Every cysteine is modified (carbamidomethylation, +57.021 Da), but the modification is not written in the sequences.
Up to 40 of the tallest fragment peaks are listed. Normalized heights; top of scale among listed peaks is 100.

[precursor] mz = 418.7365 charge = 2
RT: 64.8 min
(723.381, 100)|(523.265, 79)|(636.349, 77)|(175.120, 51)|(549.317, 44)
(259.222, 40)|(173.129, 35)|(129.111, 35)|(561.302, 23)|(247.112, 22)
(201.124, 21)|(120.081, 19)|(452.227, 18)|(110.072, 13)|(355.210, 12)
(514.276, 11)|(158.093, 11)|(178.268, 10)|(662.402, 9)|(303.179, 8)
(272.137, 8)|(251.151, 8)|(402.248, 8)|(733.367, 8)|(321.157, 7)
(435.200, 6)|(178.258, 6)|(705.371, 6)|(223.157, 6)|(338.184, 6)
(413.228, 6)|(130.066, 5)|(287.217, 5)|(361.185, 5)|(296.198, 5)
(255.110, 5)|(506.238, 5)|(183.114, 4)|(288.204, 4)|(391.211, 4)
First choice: LSIANYR (prob. 0.99)
Chemical formula: C37H61N11O11; Calculated mass: 835.4552 Da; Error: +3.9 ppm; Matched intensity: 57%; Backbone bonds with an ion: 6 of 6; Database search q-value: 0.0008; Organism: Rhizobium etli; Precursor neutral mass: 835.458 Da
Labelled peaks: 158.093 -> y1-NH3; 173.129 -> a2; 175.120 -> y1; 183.114 -> b2-H2O; 201.124 -> b2; 296.198 -> b3-H2O; 321.157 -> y2-NH3; 338.184 -> y2; 435.200 -> y3-NH3; 452.227 -> y3; 506.238 -> y4-NH3; 523.265 -> y4; 636.349 -> y5; 705.371 -> y6-H2O; 723.381 -> y6

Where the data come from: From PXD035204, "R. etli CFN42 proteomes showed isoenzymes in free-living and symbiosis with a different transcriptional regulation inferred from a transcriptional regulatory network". Origin (species): Rhizobium etli CFN 42. The protease here was trypsin. The mass spectrometer used was LTQ, with HCD as the fragmentation method.